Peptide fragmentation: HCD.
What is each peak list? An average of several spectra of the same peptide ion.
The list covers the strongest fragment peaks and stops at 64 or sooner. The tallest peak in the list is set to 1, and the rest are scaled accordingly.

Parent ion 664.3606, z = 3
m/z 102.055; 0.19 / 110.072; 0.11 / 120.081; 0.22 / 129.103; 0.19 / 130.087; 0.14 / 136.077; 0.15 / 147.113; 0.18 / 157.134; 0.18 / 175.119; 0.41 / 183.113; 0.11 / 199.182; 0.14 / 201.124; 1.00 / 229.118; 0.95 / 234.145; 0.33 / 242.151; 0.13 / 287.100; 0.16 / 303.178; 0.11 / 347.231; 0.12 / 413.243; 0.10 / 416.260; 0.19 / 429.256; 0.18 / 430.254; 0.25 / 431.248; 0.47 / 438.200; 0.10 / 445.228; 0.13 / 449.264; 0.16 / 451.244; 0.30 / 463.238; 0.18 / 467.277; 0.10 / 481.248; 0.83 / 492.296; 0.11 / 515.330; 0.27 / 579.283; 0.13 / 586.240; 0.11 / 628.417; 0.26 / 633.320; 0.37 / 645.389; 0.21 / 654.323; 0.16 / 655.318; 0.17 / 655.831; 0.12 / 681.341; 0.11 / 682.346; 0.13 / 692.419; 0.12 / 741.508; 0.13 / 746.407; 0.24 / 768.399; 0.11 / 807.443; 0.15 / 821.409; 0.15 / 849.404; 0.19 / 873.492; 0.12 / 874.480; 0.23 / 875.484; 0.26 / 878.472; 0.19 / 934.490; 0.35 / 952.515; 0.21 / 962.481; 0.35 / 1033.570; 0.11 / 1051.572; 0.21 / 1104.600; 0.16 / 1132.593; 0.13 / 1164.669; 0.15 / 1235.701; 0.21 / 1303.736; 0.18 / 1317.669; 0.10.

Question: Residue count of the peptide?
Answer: The peptide is 19 residues long.

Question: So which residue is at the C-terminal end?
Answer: Lysine, symbol K.

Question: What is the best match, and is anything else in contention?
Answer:
- VEVEEGLALVALIGNDLSK with a sodium ion in place of a proton (+21.982 Da); the site is not settled, probability 99%

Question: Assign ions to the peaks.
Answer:
ion	m/z
immonium E	102.06
y1-H2O	129.10
y1-NH3	130.09
y1	147.11
a2	201.12
b2	229.12
y2	234.15
int GLA	242.15
y3	347.23
y6	655.32
y7	768.40
y17-NH3++	873.49
y9-H2O	934.49
y9	952.52
y10-H2O	1033.57
y10	1051.57
y11	1164.67
y12	1235.70

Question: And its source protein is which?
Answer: Lysine-sensitive aspartokinase 3 (lysC, P08660), residues 380 to 398.